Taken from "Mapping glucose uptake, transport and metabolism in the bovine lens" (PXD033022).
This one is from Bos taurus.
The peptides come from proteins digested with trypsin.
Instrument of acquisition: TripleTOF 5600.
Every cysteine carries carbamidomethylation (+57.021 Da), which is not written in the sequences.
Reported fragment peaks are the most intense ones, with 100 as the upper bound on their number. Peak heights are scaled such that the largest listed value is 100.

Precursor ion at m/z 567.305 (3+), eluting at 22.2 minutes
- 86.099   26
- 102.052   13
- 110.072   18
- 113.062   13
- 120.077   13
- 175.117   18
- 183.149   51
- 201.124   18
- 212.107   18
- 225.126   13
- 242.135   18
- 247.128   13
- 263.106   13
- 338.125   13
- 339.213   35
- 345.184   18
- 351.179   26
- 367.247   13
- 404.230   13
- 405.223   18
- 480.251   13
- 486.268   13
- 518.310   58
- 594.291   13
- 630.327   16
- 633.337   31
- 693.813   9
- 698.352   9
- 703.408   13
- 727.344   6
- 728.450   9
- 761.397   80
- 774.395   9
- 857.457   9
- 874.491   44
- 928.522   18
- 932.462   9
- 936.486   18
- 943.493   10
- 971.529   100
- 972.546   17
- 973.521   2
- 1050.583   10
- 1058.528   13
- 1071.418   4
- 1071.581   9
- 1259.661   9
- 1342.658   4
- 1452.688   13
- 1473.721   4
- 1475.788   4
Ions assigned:
86.099 → L/I immonium
175.117 → y1
201.124 → a2
405.223 → y3
486.268 → y8^2
518.310 → y4
633.337 → y5
698.352 → internal-PLQDLM
761.397 → y6
857.457 → y7-NH3
874.491 → y7
971.529 → y8
Call: EVASSVGVPLQDLMVR
Confidence: 90%
Competing matches: none in contention
Mods: none
Chemical formula: C73H126N20O24S
Theoretical neutral mass: 1698.8975 Da
Explained intensity: 44%
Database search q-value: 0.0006
Species: Bos taurus